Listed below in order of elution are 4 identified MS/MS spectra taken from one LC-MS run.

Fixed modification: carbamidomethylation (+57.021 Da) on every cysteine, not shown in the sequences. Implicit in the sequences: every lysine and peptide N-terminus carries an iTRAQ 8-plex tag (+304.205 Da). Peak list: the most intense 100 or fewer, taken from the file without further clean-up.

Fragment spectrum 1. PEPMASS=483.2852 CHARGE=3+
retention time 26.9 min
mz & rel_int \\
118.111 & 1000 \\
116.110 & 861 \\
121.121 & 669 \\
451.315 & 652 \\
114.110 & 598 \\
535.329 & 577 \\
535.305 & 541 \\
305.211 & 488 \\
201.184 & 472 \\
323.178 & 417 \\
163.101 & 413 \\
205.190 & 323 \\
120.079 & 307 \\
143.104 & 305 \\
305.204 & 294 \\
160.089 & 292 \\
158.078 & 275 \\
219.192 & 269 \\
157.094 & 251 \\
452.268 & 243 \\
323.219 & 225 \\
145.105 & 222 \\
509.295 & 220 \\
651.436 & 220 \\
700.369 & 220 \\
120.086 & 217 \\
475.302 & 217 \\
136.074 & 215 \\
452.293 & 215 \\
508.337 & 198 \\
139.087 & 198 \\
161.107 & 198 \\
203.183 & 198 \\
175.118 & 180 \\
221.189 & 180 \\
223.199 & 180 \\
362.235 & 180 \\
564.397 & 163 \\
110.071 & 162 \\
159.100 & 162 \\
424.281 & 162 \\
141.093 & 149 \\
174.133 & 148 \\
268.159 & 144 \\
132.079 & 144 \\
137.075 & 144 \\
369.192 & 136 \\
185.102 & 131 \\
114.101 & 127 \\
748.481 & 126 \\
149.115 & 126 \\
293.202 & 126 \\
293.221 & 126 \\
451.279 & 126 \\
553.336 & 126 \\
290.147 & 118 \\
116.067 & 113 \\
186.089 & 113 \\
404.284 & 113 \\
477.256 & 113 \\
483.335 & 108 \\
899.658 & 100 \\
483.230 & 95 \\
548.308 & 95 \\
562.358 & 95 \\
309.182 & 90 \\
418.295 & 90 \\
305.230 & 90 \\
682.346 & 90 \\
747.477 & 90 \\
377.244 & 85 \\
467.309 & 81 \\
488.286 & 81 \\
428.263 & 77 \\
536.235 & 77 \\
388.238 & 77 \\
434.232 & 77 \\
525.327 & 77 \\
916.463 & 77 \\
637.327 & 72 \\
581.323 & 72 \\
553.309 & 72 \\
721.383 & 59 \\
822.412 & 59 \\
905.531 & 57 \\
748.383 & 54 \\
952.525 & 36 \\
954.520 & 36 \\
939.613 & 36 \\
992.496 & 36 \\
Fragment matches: 451.315: y_1 +K, 564.397: y_2 +L, 651.436: y_3 +S, 748.481: y_4 +P, 553.336: b_2 +FT, 700.369: b_3 +M(+15.99), 682.346: b_3-18, 424.281: a_1, 525.327: a_2, 305.211: cleaved tag, 114.110: reporter, 116.110: reporter, 118.111: reporter, 121.121: reporter
Call: FTM(+15.99)PSLK
Assignment confidence: probable, 90%
Cleavages seen: 5 of 6; Source protein: AHNAK nucleoprotein (AHNAK, A0ABI8ARF9); Taxon: Felis catus

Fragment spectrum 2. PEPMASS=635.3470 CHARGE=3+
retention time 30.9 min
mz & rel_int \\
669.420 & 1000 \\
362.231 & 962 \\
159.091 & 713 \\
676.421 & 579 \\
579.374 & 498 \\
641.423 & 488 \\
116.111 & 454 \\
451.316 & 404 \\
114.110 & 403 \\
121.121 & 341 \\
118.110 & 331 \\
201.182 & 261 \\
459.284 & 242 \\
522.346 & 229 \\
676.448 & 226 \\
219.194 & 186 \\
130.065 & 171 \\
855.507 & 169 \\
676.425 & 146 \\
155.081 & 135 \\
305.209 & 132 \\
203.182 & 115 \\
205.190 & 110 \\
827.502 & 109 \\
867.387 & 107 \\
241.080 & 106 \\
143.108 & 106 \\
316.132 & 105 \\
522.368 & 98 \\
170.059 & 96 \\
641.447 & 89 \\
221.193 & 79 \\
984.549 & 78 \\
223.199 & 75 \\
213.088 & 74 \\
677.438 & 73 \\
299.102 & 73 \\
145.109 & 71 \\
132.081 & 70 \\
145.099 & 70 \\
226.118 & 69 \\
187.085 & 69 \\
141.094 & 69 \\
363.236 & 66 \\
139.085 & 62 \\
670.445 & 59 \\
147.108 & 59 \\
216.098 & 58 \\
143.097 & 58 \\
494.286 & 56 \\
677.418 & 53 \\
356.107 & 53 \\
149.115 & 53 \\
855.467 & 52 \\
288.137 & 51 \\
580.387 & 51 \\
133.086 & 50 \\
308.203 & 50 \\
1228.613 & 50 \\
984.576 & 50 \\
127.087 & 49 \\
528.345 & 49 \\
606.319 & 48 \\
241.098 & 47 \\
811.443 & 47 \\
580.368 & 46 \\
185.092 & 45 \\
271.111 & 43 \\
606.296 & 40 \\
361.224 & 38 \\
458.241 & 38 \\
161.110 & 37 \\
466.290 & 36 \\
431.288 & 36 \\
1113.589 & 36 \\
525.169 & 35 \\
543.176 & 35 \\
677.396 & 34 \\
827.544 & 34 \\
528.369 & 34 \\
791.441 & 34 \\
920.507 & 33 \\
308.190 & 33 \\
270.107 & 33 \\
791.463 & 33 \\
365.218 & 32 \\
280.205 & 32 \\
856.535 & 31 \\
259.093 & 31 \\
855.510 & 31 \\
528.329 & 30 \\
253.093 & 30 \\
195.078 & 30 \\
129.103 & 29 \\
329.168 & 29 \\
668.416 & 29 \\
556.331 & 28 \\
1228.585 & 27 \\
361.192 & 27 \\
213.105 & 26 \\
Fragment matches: 451.316: y_1 +K, 522.346: y_2 +A, 579.374: y_3 +G, 676.425: y_4 +P, 791.463: y_5 +D, 920.507: y_6 +E, 362.231: b_1 +G, 459.284: b_2 +P, 556.331: b_3 +P, 669.420: b_4 +L, 855.507: b_5 +W, 984.549: b_6 +E, 1113.589: b_7 +E, 1228.613: b_8 +D, 431.288: a_2, 528.345: a_3, 641.423: a_4, 827.502: a_5, 127.087: internal PG-28, 155.081: internal PG, 185.092: internal DP-28, 213.088: internal DP, 226.118: internal PGA, 241.080: internal EE-18, 259.093: internal EE, 270.107: internal DPG, 159.091: W immonium, 305.209: cleaved tag, 114.110: reporter, 116.111: reporter, 118.110: reporter, 121.121: reporter, 363.236: b_1 M+1
Call: GPPLWEEDPGAK
Assignment confidence: confident, 99%
Cleavages seen: 11 of 11; Source protein: Thioredoxin domain-containing protein (PDIA5, A0ABI7XN70); Taxon: Felis catus

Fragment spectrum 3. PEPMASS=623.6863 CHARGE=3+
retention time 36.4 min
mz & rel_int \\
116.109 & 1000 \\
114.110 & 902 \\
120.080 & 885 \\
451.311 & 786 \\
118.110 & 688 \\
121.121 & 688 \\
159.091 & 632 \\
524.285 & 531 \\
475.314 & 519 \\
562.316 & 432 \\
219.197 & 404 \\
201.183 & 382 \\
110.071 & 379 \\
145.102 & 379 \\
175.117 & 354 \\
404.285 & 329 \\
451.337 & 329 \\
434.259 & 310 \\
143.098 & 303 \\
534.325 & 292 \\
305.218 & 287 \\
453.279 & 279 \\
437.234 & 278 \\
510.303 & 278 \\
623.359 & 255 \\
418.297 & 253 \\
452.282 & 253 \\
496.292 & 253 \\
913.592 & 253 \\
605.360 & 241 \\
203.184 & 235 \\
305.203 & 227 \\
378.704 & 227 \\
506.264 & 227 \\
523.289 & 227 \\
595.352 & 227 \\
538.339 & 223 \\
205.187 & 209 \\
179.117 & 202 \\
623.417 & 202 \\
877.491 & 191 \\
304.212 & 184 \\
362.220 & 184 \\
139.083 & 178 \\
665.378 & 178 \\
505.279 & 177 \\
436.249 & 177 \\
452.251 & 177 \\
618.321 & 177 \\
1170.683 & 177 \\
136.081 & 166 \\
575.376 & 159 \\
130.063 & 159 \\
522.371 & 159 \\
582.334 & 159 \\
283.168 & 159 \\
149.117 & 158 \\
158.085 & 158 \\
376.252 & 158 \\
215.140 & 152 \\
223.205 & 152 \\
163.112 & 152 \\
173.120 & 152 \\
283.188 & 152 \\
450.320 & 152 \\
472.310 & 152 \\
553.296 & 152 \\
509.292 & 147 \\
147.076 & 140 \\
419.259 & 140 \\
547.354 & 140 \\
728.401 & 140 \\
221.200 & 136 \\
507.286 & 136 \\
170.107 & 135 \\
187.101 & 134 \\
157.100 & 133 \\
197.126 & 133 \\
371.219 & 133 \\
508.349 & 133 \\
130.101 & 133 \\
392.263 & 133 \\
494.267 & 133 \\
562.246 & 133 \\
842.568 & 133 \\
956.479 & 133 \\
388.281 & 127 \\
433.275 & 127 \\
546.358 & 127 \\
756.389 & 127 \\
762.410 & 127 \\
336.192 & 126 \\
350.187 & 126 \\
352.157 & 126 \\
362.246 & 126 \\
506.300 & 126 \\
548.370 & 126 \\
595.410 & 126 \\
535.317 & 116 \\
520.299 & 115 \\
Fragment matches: 175.117: y_1 +R, 913.592: y_9, 1170.683: y_12 +GAE, 434.259: b_1 +E, 562.316: b_3 +AG, 350.187: b_4^2+ +H, 756.389: b_5 +G, 378.704: b_5^2+, 956.479: b_7 +AE, 534.325: a_3, 728.401: a_5, 110.071: H immonium, 114.110: reporter, 116.109: reporter, 118.110: reporter, 121.121: reporter
Call: EAGHGAEAGSLLLALR
Assignment confidence: probable, 90%
Cleavages seen: 6 of 15; Source protein: NBAS subunit of NRZ tethering complex (NBAS, A0ABI7XAN0); Taxon: Felis catus

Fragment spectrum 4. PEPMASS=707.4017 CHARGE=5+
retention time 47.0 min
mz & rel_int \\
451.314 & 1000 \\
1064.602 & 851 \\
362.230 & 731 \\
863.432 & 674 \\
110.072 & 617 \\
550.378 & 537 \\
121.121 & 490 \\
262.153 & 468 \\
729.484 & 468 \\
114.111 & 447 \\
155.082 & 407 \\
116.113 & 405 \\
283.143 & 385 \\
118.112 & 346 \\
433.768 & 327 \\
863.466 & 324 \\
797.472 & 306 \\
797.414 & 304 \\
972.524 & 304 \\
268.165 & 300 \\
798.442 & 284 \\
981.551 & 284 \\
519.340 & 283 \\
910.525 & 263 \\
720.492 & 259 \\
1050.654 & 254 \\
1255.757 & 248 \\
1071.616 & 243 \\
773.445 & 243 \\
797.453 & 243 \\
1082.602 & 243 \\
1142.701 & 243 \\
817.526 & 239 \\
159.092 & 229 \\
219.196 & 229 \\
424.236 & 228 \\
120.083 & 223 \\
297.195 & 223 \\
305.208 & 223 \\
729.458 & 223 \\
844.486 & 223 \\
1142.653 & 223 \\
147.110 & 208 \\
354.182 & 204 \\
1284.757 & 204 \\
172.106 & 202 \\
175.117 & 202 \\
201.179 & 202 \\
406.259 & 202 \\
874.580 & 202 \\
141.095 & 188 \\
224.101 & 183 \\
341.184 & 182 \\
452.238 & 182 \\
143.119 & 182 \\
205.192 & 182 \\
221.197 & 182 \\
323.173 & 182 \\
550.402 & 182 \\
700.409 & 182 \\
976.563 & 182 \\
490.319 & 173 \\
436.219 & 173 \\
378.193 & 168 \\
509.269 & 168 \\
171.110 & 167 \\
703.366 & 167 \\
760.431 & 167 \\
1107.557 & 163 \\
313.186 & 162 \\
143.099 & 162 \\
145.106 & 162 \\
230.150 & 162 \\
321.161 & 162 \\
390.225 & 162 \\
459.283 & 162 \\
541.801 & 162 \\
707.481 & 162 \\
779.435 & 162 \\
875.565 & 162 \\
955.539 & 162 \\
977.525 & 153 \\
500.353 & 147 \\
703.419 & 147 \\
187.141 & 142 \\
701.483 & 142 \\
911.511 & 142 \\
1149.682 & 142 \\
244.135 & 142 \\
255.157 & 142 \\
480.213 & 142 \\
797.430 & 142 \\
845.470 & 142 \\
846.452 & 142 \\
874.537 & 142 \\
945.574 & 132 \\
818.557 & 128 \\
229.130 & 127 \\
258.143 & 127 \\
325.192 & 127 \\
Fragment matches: 451.314: y_1 +K, 550.378: y_2 +V, 720.492: y_4 +GL, 817.526: y_5 +P, 874.580: y_6 +G, 362.230: b_1 +G, 459.283: b_2 +P, 797.453: b_6, 910.525: b_7 +I, 981.551: b_8 +A, 1082.602: b_9 +T, 779.435: b_6-18, 1064.602: b_9-18, 258.143: internal SGI, 268.165: internal PGL, 436.219: internal PPPSG, 305.208: cleaved tag, 114.111: reporter, 116.113: reporter, 118.112: reporter, 121.121: reporter
Call: GPPPSGIATLVSGIAGGGTPGQAPGSVAGPGLVK
Assignment confidence: probable, 90%
Cleavages seen: 11 of 33; Source protein: Dynactin subunit 1 (DCTN1, A0ABI7Y8T0); Taxon: Felis catus

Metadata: The material is from Felis catus. Recorded for this sample: time: 7 days post-infection. The sample was digested using trypsin. The mass spectrometer used for acquisition was TripleTOF 5600.